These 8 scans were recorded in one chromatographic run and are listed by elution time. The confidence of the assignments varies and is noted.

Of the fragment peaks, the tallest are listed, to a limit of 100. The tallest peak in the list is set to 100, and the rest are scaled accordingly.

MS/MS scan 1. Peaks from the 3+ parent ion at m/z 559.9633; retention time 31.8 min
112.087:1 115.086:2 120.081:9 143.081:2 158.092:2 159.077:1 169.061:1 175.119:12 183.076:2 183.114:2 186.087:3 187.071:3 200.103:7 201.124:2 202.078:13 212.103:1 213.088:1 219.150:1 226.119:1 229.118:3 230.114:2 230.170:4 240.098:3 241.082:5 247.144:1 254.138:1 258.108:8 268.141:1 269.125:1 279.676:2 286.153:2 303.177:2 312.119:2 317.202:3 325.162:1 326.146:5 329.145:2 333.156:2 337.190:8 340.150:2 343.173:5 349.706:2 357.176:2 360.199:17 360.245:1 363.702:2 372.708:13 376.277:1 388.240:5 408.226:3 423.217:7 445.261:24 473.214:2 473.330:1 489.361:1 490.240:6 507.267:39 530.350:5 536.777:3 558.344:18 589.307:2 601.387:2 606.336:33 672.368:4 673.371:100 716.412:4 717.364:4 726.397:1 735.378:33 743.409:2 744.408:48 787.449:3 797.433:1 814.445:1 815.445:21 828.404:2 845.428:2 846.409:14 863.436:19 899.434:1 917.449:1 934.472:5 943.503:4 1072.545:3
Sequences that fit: {"(+229.16)-SAGLDAAQEVFGQR": "99%"}
Modifications: a TMT 6/10/11-plex tag on the N-terminus
Error: -0.2 ppm
Fragment annotation: 112.087 [imm(R-NH3)] | 115.086 [int AA-CO] | 120.081 [imm(F)] | 143.081 [int AA] | 158.092 [y1-NH3] | 159.077 [int DA-CO] | 175.119 [y1] | 186.087 [int GQ] | 187.071 [int DA] | 200.103 [int AQ] | 201.124 [int LD-CO] | 219.150 [int VF-CO] | 229.118 [int LD] | 230.114 [int QE-CO] | 230.170 [whole tag] | 240.098 [int QE-H2O] | 247.144 [int VF] | 254.138 [y4²⁺] | 258.108 [int QE] | 286.153 [y2-NH3] | 303.177 [y2] | 317.202 [b1] | 329.145 [int AQE] | 333.156 [int FGQ] | 343.173 [y3-NH3] | 357.176 [int QEV] | 360.199 [y3] | 360.245 [a2] | 388.240 [b2] | 423.217 [y7-H2O²⁺] | 445.261 [b3] | 490.240 [y4-NH3] | 507.267 [y4] | 530.350 [a4] | 558.344 [b4] | 589.307 [y5-NH3] | 606.336 [y5] | 673.371 [b5] | 716.412 [a6] | 717.364 [y6-H2O] | 726.397 [b6-H2O] | 735.378 [y6] | 744.408 [b6] | 787.449 [a7] | 797.433 [b7-H2O] | 815.445 [b7] | 845.428 [y7-H2O] | 846.409 [y7-NH3] | 863.436 [y7] | 917.449 [y8-NH3] | 934.472 [y8] | 943.503 [b8] | 1072.545 [b9]

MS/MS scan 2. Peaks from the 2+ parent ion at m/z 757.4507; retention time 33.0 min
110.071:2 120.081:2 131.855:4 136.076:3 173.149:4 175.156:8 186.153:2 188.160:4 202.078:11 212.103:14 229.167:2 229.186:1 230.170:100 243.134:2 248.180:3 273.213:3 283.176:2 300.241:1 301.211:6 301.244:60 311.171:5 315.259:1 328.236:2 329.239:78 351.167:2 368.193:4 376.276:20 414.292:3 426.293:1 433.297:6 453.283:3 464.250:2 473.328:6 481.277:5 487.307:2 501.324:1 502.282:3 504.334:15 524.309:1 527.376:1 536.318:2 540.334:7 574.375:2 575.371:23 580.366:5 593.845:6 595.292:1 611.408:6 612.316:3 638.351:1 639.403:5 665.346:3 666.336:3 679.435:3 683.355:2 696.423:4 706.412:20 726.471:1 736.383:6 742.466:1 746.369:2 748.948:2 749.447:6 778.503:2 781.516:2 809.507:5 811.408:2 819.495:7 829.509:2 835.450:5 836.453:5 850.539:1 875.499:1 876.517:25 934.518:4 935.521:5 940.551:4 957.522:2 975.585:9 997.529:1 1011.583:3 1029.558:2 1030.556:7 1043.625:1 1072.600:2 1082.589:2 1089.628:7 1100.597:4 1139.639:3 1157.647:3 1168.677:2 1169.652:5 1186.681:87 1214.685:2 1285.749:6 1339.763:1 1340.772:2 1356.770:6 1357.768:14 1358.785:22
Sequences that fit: {"(+229.16)-AGGSYAVVFGK(+229.16)": "80%"}
Fragment annotation: 120.081 [imm(F)] | 136.076 [imm(Y)] | 230.170 [whole tag] | 273.213 [a1] | 301.211 [b1] | 376.276 [y1] | 433.297 [y2] | 502.282 [b4] | 580.366 [y3] | 665.346 [b5] | 679.435 [y4] | 736.383 [b6] | 778.503 [y5] | 835.450 [b7] | 836.453 [b7 iso1] | 934.518 [b8] | 935.521 [b8 iso1] | 1139.639 [y9-NH3]

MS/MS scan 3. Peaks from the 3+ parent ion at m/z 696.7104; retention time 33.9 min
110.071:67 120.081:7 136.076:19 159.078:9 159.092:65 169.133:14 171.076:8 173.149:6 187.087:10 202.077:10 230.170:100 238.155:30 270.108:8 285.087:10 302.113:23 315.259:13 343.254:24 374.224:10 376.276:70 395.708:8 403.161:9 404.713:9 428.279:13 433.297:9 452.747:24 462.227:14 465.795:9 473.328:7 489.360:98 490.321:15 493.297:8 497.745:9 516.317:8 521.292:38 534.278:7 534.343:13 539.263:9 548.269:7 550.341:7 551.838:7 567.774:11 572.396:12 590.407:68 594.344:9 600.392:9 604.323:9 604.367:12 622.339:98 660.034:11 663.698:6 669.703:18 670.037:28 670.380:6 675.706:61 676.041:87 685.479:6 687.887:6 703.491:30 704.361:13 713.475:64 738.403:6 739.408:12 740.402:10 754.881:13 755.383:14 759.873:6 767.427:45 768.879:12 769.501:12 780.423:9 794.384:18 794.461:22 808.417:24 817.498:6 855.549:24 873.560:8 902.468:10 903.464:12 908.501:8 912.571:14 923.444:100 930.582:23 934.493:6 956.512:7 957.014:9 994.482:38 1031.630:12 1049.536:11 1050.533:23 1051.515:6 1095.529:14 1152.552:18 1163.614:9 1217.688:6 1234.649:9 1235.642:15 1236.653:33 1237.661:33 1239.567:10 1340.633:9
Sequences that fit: {"(+229.16)-GVFAYHYLNPYTGK(+229.16)": "80%"}
Fragment annotation: 110.071 [imm(H)] | 120.081 [imm(F)] | 136.076 [imm(Y)] | 230.170 [whole tag] | 376.276 [y1] | 433.297 [y2] | 452.747 [b6²⁺] | 534.278 [b7²⁺] | 534.343 [y3] | 604.367 [b4] | 767.427 [b5] | 794.461 [y5] | 908.501 [y6] | 1049.536 [b7-H2O]

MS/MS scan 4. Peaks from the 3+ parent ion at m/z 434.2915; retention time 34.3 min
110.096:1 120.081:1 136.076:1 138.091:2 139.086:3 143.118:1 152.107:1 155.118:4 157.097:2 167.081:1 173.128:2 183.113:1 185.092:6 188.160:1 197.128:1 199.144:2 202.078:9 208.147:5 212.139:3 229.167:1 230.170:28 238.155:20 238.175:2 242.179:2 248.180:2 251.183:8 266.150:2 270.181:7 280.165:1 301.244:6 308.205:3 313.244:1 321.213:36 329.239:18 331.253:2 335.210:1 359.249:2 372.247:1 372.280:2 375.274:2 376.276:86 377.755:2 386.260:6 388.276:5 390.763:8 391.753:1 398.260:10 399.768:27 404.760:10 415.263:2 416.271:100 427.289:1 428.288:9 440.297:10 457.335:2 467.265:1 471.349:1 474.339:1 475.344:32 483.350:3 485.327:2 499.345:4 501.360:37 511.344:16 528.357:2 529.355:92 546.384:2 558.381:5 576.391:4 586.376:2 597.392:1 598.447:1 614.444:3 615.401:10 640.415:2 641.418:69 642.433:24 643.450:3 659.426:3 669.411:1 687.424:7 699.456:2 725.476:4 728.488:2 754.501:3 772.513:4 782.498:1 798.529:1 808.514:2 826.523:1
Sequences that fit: {"(+229.16)-VSILT(-18.01)TVK(+229.16)": "45%", "(+229.16)-VSILTT(-18.01)VK(+229.16)": "45%"}
Fragment annotation for the leading candidate: 157.097 [int T(-18.01)T-CO] | 167.081 [int T(-18.01)T-H2O] | 185.092 [int T(-18.01)T] | 197.128 [int LT(-18.01)] | 230.170 [whole tag] | 238.175 [y2²⁺] | 301.244 [a1] | 321.213 [y4-H2O²⁺] | 329.239 [b1] | 359.249 [y1-NH3] | 376.276 [y1] | 377.755 [y5-H2O²⁺] | 388.276 [a2] | 398.260 [b2-H2O] | 416.271 [b2] | 428.288 [parent-H2O³⁺] | 457.335 [y2-H2O] | 475.344 [y2] | 501.360 [a3] | 511.344 [b3-H2O] | 529.355 [b3] | 558.381 [y3-H2O] | 576.391 [y3] | 614.444 [a4] | 641.418 [y4-H2O] | 642.433 [b4] | 659.426 [y4] | 725.476 [b5] | 754.501 [y5-H2O] | 772.513 [y5] | 798.529 [a6] | 808.514 [b6-H2O] | 826.523 [b6]

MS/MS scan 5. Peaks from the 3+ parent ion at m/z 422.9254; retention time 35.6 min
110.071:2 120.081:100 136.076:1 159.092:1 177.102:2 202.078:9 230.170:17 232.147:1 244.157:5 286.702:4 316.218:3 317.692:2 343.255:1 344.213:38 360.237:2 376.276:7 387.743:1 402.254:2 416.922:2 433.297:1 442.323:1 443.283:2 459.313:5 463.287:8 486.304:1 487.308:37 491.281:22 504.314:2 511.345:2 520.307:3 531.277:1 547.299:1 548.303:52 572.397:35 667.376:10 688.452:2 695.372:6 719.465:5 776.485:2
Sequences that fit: {"(+229.16)-NFGFLT(-18.01)K(+229.16)": "90%"}
Modifications: a TMT 6/10/11-plex tag on the N-terminus, dehydration on T6 and a TMT 6/10/11-plex tag on K7
Error: +0.5 ppm
Fragment annotation: 120.081 [imm(F)] | 230.170 [whole tag] | 286.702 [y3²⁺] | 316.218 [a1] | 344.213 [b1] | 360.237 [y4²⁺] | 376.276 [y1] | 416.922 [parent-H2O³⁺] | 459.313 [y2] | 463.287 [a2] | 491.281 [b2] | 520.307 [a3] | 531.277 [b3-NH3] | 548.303 [b3] | 572.397 [y3] | 667.376 [a4] | 695.372 [b4] | 719.465 [y4] | 776.485 [y5]

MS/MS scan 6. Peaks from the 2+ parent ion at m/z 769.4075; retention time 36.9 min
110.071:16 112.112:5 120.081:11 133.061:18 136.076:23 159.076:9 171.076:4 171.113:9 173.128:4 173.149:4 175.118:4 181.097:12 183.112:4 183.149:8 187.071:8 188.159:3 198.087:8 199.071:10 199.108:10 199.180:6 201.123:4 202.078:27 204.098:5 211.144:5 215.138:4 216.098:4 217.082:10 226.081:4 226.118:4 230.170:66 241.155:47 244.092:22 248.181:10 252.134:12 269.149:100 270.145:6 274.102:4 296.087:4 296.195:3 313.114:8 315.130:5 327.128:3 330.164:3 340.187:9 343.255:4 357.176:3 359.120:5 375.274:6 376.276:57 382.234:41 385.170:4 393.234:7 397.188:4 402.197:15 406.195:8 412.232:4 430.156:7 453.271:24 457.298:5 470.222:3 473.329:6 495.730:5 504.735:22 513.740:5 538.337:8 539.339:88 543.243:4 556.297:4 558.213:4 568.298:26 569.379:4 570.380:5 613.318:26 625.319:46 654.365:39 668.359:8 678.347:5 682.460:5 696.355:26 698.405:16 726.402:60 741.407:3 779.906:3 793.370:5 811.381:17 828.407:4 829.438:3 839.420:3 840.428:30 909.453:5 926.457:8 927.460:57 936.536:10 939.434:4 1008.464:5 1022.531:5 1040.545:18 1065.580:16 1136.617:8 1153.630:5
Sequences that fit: {"(+229.16)-YYGIPIEAPTAN": "90%"}
Modifications: a TMT 6/10/11-plex tag on the N-terminus
Error: -1.5 ppm
Fragment annotation: 133.061 [y1] | 136.076 [imm(Y)] | 187.071 [y2-NH3] | 204.098 [y2] | 230.170 [whole tag] | 385.170 [y4-NH3] | 393.234 [b1] | 402.197 [y4] | 556.297 [b2] | 613.318 [b3] | 698.405 [a4] | 726.402 [b4] | 936.536 [b6] | 1065.580 [b7] | 1136.617 [b8]

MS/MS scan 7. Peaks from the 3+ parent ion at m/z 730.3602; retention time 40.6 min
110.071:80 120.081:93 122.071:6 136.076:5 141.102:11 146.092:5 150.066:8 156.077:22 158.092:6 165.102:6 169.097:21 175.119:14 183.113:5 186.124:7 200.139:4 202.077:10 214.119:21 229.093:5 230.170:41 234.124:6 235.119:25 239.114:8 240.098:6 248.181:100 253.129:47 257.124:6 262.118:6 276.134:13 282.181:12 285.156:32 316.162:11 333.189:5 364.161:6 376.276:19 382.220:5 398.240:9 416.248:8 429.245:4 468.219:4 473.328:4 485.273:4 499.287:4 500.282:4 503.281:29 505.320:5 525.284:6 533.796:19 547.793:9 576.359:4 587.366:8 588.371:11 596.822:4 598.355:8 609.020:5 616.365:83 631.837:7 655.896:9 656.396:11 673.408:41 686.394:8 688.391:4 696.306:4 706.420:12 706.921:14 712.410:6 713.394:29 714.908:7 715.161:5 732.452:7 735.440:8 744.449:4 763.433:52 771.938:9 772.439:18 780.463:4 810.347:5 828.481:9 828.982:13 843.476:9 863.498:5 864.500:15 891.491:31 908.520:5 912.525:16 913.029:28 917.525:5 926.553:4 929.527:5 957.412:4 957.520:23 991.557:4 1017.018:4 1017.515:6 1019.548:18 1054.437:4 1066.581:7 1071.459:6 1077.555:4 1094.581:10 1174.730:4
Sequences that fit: {"(+229.16)-WSLFQQVNFNNNSQPH": "99%"}
Modifications: a TMT 6/10/11-plex tag on the N-terminus
Error: -3.0 ppm
Fragment annotation: 110.071 [imm(H)] | 120.081 [imm(F)] | 156.077 [y1] | 230.170 [whole tag] | 235.119 [y2-H2O] | 253.129 [y2] | 364.161 [y3-NH3] | 416.248 [b1] | 468.219 [y4] | 485.273 [b2-H2O] | 503.281 [b2] | 588.371 [a3] | 598.355 [b3-H2O] | 616.365 [b3] | 696.306 [y6] | 735.440 [a4] | 763.433 [b4] | 810.347 [y7] | 863.498 [a5] | 891.491 [b5] | 957.412 [y8] | 991.557 [a6] | 1019.548 [b6] | 1054.437 [y9-NH3] | 1071.459 [y9]

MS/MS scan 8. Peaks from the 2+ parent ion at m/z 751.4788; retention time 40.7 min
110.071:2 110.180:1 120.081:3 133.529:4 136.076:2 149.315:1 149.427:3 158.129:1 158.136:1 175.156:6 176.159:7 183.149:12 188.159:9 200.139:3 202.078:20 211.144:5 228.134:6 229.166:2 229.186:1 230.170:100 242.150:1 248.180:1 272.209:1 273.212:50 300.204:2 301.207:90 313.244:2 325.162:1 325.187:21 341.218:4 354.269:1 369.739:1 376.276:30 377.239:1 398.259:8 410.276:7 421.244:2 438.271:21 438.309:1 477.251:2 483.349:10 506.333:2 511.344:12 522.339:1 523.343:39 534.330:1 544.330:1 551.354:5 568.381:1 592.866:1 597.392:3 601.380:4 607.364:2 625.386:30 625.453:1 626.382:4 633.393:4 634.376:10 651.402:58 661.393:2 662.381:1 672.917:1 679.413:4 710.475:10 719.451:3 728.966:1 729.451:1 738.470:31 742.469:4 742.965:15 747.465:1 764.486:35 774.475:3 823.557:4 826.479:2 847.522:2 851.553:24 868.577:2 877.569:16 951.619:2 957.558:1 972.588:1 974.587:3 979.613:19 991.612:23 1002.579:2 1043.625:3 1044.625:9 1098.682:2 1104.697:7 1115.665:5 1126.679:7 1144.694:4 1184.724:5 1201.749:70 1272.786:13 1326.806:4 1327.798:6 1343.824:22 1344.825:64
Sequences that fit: {"(+229.16)-APINLIQFK(+229.16)": "99%"}
Modifications: a TMT 6/10/11-plex tag on the N-terminus and a TMT 6/10/11-plex tag on K9
Error: -0.2 ppm
Fragment annotation: 120.081 [imm(F)] | 183.149 [int PI-CO] | 200.139 [int IN-CO] | 211.144 [int PI] | 228.134 [int IN] | 230.170 [whole tag] | 242.150 [int IQ] | 273.212 [a1] | 301.207 [b1] | 325.187 [int PIN] | 341.218 [int INL] | 376.276 [y1] | 398.259 [b2] | 438.271 [int PINL] | 483.349 [a3] | 511.344 [b3] | 523.343 [y2] | 551.354 [int PINLI] | 592.866 [y8-NH3²⁺] | 597.392 [a4] | 601.380 [y8²⁺] | 625.386 [b4] | 633.393 [y3-H2O] | 634.376 [y3-NH3] | 651.402 [y3] | 679.413 [int PINLIQ] | 710.475 [a5] | 738.470 [b5] | 742.469 [parent-H2O²⁺] | 742.965 [parent-NH3²⁺] | 747.465 [y4-NH3] | 764.486 [y4] | 823.557 [a6] | 851.553 [b6] | 877.569 [y5] | 951.619 [a7] | 974.587 [y6-NH3] | 979.613 [b7] | 991.612 [y6] | 1098.682 [a8] | 1104.697 [y7] | 1126.679 [b8] | 1184.724 [y8-NH3] | 1201.749 [y8]

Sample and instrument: Sample: Chryseobacterium sp. P567. Sample details: strain: WX1; material: cells; time: 24 h; medium: doxycycline degradation medium. Digestion protease: trypsin. Fragmentation was carried out by HCD, with Orbitrap Exploris 480 as the instrument.